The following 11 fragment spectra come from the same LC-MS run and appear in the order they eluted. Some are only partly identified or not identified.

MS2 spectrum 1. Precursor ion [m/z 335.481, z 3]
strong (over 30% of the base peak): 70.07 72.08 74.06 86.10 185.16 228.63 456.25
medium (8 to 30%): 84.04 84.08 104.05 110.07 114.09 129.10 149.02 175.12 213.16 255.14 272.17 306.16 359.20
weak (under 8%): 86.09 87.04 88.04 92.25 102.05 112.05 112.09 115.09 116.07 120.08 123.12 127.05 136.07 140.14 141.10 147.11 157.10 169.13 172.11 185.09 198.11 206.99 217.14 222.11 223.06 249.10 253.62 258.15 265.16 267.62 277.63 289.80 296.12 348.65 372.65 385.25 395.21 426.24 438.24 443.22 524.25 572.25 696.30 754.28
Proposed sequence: M[Oxidation]LGDEHMR
Assignment confidence: tentative
Assigned peaks: 84.04 -> imm E-H2O | 86.10 -> imm L/I | 88.04 -> imm D | 102.05 -> imm E | 104.05 -> imm M | 110.07 -> imm H | 112.09 -> imm R-NH3 | 175.12 -> y1 | 222.11 -> y3++ | 277.63 -> y4-H2O++ | 306.16 -> y2 | 372.65 -> y6++ | 443.22 -> y3 | 572.25 -> y4

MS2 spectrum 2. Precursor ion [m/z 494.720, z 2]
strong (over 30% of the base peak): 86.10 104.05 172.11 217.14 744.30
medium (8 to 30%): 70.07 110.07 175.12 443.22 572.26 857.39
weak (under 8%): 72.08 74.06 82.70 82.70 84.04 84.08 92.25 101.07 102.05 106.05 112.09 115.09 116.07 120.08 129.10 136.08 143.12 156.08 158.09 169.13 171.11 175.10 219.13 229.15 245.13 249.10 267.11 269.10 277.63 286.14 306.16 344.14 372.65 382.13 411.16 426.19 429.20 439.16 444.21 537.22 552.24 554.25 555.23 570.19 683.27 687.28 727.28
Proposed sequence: MLGDEHMR
Assignment confidence: firm
Order taken from the database: none
Assigned peaks: 84.04 -> imm E-H2O | 86.10 -> imm L/I | 102.05 -> imm E | 104.05 -> imm M | 110.07 -> imm H | 112.09 -> imm R-NH3 | 143.12 -> int(LG-CO) | 158.09 -> y1-NH3 | 171.11 -> int(LG) | 175.12 -> y1 | 217.14 -> a2 | 245.13 -> b2 | 249.10 -> int(EH-H2O) | 267.11 -> int(EH) | 269.10 -> int(HM) | 277.63 -> y4-H2O++ | 306.16 -> y2 | 344.14 -> y5++ | 372.65 -> y6++ | 382.13 -> int(DEH) | 426.19 -> y3-NH3 | 429.20 -> y7++ | 439.16 -> int(GDEH) | 443.22 -> y3 | 554.25 -> y4-H2O | 555.23 -> y4-NH3 | 572.26 -> y4 | 683.27 -> b6 | 687.28 -> y5 | 727.28 -> y6-NH3 | 744.30 -> y6 | 857.39 -> y7

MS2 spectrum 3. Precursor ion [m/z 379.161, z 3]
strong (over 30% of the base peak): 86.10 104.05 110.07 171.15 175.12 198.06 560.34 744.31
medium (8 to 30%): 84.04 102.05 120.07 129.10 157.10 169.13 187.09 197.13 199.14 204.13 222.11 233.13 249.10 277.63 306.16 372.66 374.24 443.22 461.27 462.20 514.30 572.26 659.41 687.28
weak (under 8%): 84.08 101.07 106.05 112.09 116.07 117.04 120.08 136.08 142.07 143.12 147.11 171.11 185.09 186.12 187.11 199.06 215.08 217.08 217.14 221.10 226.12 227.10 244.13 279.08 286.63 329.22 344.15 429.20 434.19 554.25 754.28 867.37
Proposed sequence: M[Oxidation]MLGDEHMR
Assignment confidence: fair
Close rivals: MM[Oxidation]LGDEHMR - speculative
Positional isomers that this scan does not fully resolve.
Assigned peaks, taking the likeliest candidate: 84.04 -> imm E-H2O | 86.10 -> imm L/I | 102.05 -> imm E | 104.05 -> imm M | 110.07 -> imm H | 112.09 -> imm R-NH3 | 143.12 -> int(LG-CO) | 171.11 -> int(LG) | 175.12 -> y1 | 215.08 -> b2-CH4SO | 222.11 -> y3++ | 277.63 -> y4-H2O++ | 279.08 -> b2 | 286.63 -> y4++ | 306.16 -> y2 | 344.15 -> y5++ | 372.66 -> y6++ | 429.20 -> y7++ | 443.22 -> y3 | 554.25 -> y4-H2O | 572.26 -> y4 | 687.28 -> y5 | 744.31 -> y6

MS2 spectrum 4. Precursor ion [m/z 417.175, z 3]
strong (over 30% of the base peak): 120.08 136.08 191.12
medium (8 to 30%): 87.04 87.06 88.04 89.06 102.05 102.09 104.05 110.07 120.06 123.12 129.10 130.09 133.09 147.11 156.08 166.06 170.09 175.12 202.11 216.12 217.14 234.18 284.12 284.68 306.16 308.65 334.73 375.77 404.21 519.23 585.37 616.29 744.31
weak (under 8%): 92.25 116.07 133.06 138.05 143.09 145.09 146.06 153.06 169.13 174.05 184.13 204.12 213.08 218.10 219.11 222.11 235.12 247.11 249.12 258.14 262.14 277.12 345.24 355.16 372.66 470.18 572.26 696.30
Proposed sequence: NMM[Oxidation]LGDEHMR
Assignment confidence: tentative
Close rivals: NM[Oxidation]MLGDEHMR - speculative
Positional isomers that this scan does not fully resolve.
Assigned peaks, taking the likeliest candidate: 87.06 -> a1 | 88.04 -> imm D | 102.05 -> imm E | 104.05 -> imm M | 110.07 -> imm H | 175.12 -> y1 | 218.10 -> a2 | 222.11 -> y3++ | 306.16 -> y2 | 372.66 -> y6++ | 572.26 -> y4 | 744.31 -> y6

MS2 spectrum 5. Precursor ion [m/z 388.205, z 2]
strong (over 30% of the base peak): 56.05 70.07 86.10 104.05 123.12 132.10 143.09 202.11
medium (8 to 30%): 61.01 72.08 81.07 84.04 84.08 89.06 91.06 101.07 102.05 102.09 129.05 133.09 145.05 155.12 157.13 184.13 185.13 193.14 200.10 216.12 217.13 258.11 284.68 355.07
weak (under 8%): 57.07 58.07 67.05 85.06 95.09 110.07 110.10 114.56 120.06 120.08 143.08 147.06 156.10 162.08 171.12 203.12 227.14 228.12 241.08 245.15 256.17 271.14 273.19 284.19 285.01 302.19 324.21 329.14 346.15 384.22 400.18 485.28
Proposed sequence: not identified

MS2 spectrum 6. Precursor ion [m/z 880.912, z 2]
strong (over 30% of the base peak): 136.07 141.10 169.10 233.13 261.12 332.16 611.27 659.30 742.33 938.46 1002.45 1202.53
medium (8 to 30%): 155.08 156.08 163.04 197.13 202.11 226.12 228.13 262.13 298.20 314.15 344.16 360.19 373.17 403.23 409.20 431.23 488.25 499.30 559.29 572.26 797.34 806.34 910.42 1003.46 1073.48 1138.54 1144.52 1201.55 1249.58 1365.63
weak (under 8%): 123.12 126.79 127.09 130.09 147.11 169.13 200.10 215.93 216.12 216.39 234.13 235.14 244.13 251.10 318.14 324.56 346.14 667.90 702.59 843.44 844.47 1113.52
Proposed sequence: APYVQAEPVM[Oxidation]SYFDK
Assignment confidence: firm
Order taken from the database: A1-P2, A6-E7, P8-V9, F13-D14
Assigned peaks: 130.09 -> y1-NH3 | 136.07 -> imm Y | 141.10 -> a2 | 147.11 -> y1 | 169.10 -> b2 | 169.13 -> int(PV-CO) | 197.13 -> int(PV) | 200.10 -> int(QA) | 228.13 -> int(VQ) | 233.13 -> int(PY-CO) | 244.13 -> y2-H2O | 251.10 -> int(SY) | 261.12 -> int(PY) | 314.15 -> b3-H2O | 332.16 -> b3 | 344.16 -> int(PVM[Oxidation]) | 360.19 -> int(PYV) | 403.23 -> a4 | 409.20 -> y3 | 431.23 -> b4 | 488.25 -> int(PYVQ) | 559.29 -> b5 | 572.26 -> y4 | 659.30 -> y5 | 742.33 -> b7-NH3 | 806.34 -> y6 | 938.46 -> b9-NH3 | 1002.45 -> y8 | 1138.54 -> y10-CH4SO | 1202.53 -> y10

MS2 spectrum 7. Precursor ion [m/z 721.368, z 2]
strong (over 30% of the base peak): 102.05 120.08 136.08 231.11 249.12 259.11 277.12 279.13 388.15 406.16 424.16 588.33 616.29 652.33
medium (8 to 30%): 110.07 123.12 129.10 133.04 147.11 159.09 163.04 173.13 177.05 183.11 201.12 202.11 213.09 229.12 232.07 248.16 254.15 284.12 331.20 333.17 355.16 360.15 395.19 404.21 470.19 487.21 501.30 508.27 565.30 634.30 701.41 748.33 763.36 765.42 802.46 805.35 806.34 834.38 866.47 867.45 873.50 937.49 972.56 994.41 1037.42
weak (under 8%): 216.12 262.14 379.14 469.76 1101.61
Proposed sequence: EFEVATISGLM[Oxidation]TK
Assignment confidence: firm
Order taken from the database: E1-F2
Assigned peaks: 102.05 -> a1 | 120.08 -> imm F | 129.10 -> y1-H2O | 147.11 -> y1 | 173.13 -> int(IS-CO) | 183.11 -> int(IS-H2O) | 201.12 -> int(IS) | 229.12 -> int(EV) | 248.16 -> y2 | 249.12 -> a2 | 259.11 -> b2-H2O | 277.12 -> b2 | 331.20 -> y3-CH4SO | 388.15 -> b3-H2O | 395.19 -> y3 | 406.16 -> b3 | 487.21 -> b4-H2O | 501.30 -> y5-CH4SO | 508.27 -> y4 | 565.30 -> y5 | 588.33 -> y6-CH4SO | 652.33 -> y6 | 701.41 -> y7-CH4SO | 765.42 -> y7 | 802.46 -> y8-CH4SO | 866.47 -> y8 | 873.50 -> y9-CH4SO | 937.49 -> y9 | 1101.61 -> y11-CH4SO

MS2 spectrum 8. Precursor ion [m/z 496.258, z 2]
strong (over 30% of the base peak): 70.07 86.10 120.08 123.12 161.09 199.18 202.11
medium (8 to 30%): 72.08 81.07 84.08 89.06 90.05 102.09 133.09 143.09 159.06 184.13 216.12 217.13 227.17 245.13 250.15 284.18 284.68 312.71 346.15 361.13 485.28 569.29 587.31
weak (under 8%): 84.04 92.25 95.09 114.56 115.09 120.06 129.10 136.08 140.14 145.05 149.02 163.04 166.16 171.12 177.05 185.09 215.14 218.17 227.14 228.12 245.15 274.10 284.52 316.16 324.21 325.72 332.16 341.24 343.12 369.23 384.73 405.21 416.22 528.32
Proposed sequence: LLTGDSPFAA
Assignment confidence: tentative
Assigned peaks: 70.07 -> imm P | 86.10 -> imm L/I | 90.05 -> y1 | 120.08 -> imm F | 161.09 -> y2 | 199.18 -> a2 | 227.17 -> b2 | 274.10 -> int(TGD) | 316.16 -> int(PFA) | 332.16 -> int(SPF) | 361.13 -> int(TGDS) | 405.21 -> y4 | 569.29 -> b6-H2O | 587.31 -> b6

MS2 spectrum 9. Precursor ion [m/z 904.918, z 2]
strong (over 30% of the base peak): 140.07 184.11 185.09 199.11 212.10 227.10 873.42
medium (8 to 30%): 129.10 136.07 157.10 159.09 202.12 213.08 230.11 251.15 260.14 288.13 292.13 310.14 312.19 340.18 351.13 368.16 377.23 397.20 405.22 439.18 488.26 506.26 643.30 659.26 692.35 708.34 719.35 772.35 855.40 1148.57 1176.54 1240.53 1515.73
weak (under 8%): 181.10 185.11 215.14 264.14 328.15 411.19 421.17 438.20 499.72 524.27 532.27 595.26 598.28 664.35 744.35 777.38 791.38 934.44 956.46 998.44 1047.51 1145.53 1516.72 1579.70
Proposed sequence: QTPEIGYM[Oxidation]PGHLTWY
Assignment confidence: fair
Assigned peaks: 136.07 -> imm Y | 159.09 -> imm W | 202.12 -> a2 | 212.10 -> b2-H2O | 213.08 -> b2-NH3 | 230.11 -> b2 | 310.14 -> b3-NH3 | 328.15 -> int(TPE) | 340.18 -> int(PEI) | 368.16 -> y2 | 397.20 -> int(PEIG) | 405.22 -> int(PGHL) | 438.20 -> b4-H2O | 439.18 -> b4-NH3 | 506.26 -> int(PGHLT) | 719.35 -> y5 | 772.35 -> b7-NH3 | 855.40 -> y7-H2O | 873.42 -> y7 | 956.46 -> y8-CH4SO | 1176.54 -> y10-CH4SO | 1240.53 -> y10 | 1579.70 -> y13

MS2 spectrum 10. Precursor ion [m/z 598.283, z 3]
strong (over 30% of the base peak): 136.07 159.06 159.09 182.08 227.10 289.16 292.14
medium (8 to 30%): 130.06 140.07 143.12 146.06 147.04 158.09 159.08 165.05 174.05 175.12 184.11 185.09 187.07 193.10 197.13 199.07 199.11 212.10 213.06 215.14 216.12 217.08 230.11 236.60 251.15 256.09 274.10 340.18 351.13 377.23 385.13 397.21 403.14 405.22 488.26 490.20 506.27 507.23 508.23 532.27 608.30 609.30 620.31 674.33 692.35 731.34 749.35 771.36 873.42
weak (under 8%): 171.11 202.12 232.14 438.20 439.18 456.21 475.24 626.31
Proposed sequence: QTPEIGYMPGHLTWY
Assignment confidence: good
Order taken from the database: Q1-T2, P3-E4, I5-G6, Y7-M8, P9-W14
Assigned peaks: 136.07 -> imm Y | 159.09 -> imm W | 182.08 -> y1 | 202.12 -> a2 | 212.10 -> b2-H2O | 230.11 -> b2 | 292.14 -> int(PGH) | 340.18 -> int(PEI) | 397.21 -> int(PEIG) | 405.22 -> int(PGHL) | 438.20 -> b4-H2O | 439.18 -> b4-NH3 | 456.21 -> b4 | 608.30 -> b6-H2O | 626.31 -> b6 | 692.35 -> int(PGHLTW) | 771.36 -> b7-H2O | 873.42 -> y7

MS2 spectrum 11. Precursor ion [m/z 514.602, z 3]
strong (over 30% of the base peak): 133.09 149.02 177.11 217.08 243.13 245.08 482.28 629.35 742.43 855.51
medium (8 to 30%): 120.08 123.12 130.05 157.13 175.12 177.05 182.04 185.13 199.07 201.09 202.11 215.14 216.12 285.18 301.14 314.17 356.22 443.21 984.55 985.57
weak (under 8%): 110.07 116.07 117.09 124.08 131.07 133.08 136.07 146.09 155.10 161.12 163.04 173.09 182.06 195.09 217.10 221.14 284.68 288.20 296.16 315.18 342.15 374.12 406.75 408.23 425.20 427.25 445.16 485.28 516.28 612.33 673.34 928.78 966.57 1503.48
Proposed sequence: N[Deamidated]EEALELLFGHLR
Assignment confidence: firm
Order taken from the database: N1-E2, G10-H11
Assigned peaks: 110.07 -> imm H | 120.08 -> imm F | 157.13 -> int(AL-CO) | 173.09 -> int(EA-CO) | 175.12 -> y1 | 185.13 -> int(AL) | 195.09 -> int(GH) | 201.09 -> int(EA) | 215.14 -> int(LE-CO) | 217.08 -> a2 | 243.13 -> int(LE) | 245.08 -> b2 | 288.20 -> y2 | 296.16 -> int(EAL-H2O) | 314.17 -> int(EAL) | 315.18 -> y5++ | 342.15 -> int(FGH) | 356.22 -> int(LEL) | 374.12 -> b3 | 408.23 -> y3-NH3 | 427.25 -> int(ALEL) | 443.21 -> int(EEAL) | 445.16 -> b4 | 482.28 -> y4 | 612.33 -> y5-NH3 | 629.35 -> y5 | 742.43 -> y6 | 855.51 -> y7 | 984.55 -> y8

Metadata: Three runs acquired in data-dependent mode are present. enzyme=trypsin. Fragmentation by HCD.